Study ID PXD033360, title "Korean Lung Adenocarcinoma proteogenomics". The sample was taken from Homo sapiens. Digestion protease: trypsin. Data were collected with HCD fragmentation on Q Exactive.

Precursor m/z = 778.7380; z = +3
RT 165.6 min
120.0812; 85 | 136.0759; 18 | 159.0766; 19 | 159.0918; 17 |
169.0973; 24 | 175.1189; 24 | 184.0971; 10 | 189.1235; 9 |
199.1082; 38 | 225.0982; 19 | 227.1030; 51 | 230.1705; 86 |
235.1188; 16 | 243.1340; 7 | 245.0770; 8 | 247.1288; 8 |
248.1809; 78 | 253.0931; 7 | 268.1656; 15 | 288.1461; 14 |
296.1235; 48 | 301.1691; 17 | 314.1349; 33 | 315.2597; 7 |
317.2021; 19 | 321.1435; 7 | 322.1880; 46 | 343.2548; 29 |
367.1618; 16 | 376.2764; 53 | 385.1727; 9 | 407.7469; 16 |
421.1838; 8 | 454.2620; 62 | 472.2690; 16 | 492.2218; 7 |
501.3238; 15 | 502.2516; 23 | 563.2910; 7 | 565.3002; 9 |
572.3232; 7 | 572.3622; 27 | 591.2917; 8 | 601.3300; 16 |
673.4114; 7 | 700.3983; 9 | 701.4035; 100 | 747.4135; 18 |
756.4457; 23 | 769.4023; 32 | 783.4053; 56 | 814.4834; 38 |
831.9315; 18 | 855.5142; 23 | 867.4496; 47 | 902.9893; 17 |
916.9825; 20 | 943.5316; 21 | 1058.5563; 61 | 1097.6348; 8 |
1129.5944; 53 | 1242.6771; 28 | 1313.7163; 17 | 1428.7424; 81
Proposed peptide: [+229.1629]-LGTAEIEDAIADHPAVPESAV (confidence 99%)
Modifications: a TMT 6/10/11-plex tag on the N-terminus
Precursor error: -1.4 ppm
Explained intensity: 62%
Bond coverage: 16 of 20
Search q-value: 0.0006
Protein match: Acetyl-coenzyme A synthetase 2-like, mitochondrial (ACSS1, Q9NUB1)
Residues: 560-580
Protein's organism: Homo sapiens
Observed mass: 2333.192 Da
Peptide ends: one end was not made by the enzyme
Residues the ladder does not order: G2-T3, P17-S19, A20-V21
Ion assignments:
120.0812; 85 "?" | 136.0759; 18 "?" | 159.0766; 19 "int. GT" | 159.0918; 17 "?" |
169.0973; 24 "int. PA" | 175.1189; 24 "?" | 184.0971; 10 "?" | 189.1235; 9 "y2" |
199.1082; 38 "int. PE-CO" | 225.0982; 19 "int. DH-CO" | 227.1030; 51 "int. PE" | 230.1705; 86 "whole tag" |
235.1188; 16 "int. HP" | 243.1340; 7 "int. EI" | 245.0770; 8 "int. ED" | 247.1288; 8 "?" |
248.1809; 78 "?" | 253.0931; 7 "int. DH" | 268.1656; 15 "int. PAV" | 288.1461; 14 "?" |
296.1235; 48 "int. PES-H2O" | 301.1691; 17 "?" | 314.1349; 33 "int. PES" | 315.2597; 7 "a1" |
317.2021; 19 "?" | 321.1435; 7 "?" | 322.1880; 46 "?" | 343.2548; 29 "b1" |
367.1618; 16 "?" | 376.2764; 53 "?" | 385.1727; 9 "int. PESA" | 407.7469; 16 "?" |
421.1838; 8 "int. ADHP" | 454.2620; 62 "?" | 472.2690; 16 "?" | 492.2218; 7 "?" |
501.3238; 15 "b3" | 502.2516; 23 "y5" | 563.2910; 7 "?" | 565.3002; 9 "?" |
572.3232; 7 "?" | 572.3622; 27 "b4" | 591.2917; 8 "?" | 601.3300; 16 "?" |
673.4114; 7 "a5" | 700.3983; 9 "?" | 701.4035; 100 "b5" | 747.4135; 18 "?" |
756.4457; 23 "?" | 769.4023; 32 "y8" | 783.4053; 56 "b13++" | 814.4834; 38 "b6" |
831.9315; 18 "b14++" | 855.5142; 23 "?" | 867.4496; 47 "b15++" | 902.9893; 17 "?" |
916.9825; 20 "b16++" | 943.5316; 21 "b7" | 1058.5563; 61 "b8" | 1097.6348; 8 "?" |
1129.5944; 53 "b9" | 1242.6771; 28 "b10" | 1313.7163; 17 "b11" | 1428.7424; 81 "b12"